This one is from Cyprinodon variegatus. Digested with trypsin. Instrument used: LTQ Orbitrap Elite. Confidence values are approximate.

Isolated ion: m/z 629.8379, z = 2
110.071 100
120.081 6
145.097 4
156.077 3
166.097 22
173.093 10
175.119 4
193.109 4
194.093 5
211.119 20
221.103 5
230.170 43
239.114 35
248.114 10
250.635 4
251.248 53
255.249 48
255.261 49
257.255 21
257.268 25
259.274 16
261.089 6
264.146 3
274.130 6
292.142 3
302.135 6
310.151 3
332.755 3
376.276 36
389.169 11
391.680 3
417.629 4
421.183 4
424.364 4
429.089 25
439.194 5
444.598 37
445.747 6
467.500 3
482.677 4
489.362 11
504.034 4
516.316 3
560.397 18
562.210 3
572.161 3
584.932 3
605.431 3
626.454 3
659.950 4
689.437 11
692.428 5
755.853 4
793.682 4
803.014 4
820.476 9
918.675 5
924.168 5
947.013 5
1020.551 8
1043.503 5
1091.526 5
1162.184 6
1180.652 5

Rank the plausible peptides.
{"HTAEMEALK(+229.16)": 0.99}

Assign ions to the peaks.
110.07 imm H
211.12 a2
221.10 b2-H2O
230.17 cleaved tag
239.11 b2
292.14 b3-H2O
302.14 internal TAE
310.15 b3
376.28 y1
421.18 b4-H2O
439.19 b4
489.36 y2
560.40 y3
689.44 y4
820.48 y5
1020.55 y7

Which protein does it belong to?
Apolipoprotein A-Ib (A0A3Q2D4Y7), residues 150 to 158.

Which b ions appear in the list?
b2, b3 and b4.

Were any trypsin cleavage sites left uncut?
Zero missed sites.